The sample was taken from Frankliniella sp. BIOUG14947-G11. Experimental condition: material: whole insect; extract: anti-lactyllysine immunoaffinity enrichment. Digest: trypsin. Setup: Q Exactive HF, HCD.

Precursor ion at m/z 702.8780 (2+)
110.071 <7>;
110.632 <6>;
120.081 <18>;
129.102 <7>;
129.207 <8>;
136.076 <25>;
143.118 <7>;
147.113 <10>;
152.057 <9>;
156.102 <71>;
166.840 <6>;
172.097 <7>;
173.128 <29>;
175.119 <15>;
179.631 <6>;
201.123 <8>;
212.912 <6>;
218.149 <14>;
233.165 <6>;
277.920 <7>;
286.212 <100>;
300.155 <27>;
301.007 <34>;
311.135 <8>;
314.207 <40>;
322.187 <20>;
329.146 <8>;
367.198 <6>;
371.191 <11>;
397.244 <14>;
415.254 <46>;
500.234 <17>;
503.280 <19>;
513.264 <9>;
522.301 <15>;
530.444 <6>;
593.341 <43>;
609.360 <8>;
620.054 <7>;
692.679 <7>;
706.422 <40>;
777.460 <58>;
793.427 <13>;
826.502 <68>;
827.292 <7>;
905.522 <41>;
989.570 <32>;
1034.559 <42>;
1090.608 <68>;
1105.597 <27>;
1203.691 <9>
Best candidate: ADLAEQAIAK[Lactyl]FR
Conf.: fairly high, 90%
Runners-up: -
Molecular formula: C62H101N17O20; Monoisotopic mass: 1403.7409 Da; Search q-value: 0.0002; Residues whose order the peaks leave open: A1-L3
Ion assignments:
777.46 y6+
593.34 y4+
1034.56 y8+
905.52 y7+
706.42 y5+
300.16 b3+
1105.60 y9+
322.19 y2+
120.08 F immonium
500.23 b5+
522.30 y3+
175.12 y1+
371.19 b4+
311.14 int AEQ-H2O
329.15 int AEQ